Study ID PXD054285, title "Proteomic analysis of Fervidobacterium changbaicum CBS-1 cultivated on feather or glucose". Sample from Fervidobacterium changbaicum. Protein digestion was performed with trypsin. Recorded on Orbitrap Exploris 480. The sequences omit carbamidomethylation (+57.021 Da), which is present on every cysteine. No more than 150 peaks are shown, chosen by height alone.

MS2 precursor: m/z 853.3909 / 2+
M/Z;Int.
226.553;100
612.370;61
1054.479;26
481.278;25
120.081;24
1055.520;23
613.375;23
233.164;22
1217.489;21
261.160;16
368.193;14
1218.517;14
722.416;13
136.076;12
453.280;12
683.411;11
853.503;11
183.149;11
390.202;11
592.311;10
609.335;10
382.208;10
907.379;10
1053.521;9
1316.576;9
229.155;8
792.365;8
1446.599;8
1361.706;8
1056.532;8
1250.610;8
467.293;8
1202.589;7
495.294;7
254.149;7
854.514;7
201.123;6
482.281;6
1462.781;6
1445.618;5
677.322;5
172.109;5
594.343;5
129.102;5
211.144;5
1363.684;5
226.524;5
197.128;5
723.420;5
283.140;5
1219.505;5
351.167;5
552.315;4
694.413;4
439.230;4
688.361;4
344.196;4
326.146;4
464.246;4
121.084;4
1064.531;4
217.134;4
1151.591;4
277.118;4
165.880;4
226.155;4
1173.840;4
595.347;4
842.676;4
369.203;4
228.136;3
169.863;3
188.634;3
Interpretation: LFEVYFDDEFRPE
Confidence in the match: 90%
Not ruled out: nothing close
Molecular formula: C81H108N16O25 | Intensity explained: 16% | Backbone bonds with an ion: 4 of 12 | Measured neutral mass: 1704.767 Da | Peptide ends: one end was not made by the enzyme
Ion assignments: immonium F at 120.08; immonium F 13C at 121.08; immonium Y at 136.08; a2 at 233.16; b2 at 261.16; b3 at 390.20; y5 at 677.32; y7 at 907.38; y10 at 1316.58; y11 at 1445.62